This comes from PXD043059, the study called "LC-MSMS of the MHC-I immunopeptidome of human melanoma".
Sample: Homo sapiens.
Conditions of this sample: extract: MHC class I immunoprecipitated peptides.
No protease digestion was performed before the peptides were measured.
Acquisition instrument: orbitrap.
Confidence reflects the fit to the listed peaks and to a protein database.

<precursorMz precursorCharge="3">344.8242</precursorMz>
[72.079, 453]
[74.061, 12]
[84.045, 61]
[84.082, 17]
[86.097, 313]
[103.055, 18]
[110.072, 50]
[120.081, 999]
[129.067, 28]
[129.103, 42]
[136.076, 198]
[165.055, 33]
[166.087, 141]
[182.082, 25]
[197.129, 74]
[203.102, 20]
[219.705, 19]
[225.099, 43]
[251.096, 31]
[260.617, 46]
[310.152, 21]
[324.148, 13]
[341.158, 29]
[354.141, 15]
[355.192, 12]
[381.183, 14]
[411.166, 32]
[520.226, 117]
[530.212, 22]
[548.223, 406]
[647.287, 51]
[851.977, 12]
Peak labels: 166.09 (y1); 225.10 (b2); 354.14 (b3); 411.17 (b4); 548.22 (b5); 647.29 (b6); 324.15 (b6++); 530.21 (b5-H2O); 520.23 (a5); 84.05 (imm(E-H2O)); 110.07 (imm(H)); 120.08 (imm(F)); 136.08 (imm(Y))
Matches:
#1 SHEGHVYGF (prob. 99%)
Formula: C47H61N13O14
Monoisotopic mass: 1031.4461 Da
Mass error: +4.5 ppm
Explained intensity: 64%
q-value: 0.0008
Observed mass: 1031.451 Da
Order taken from the database: S1-H2, Y7-G8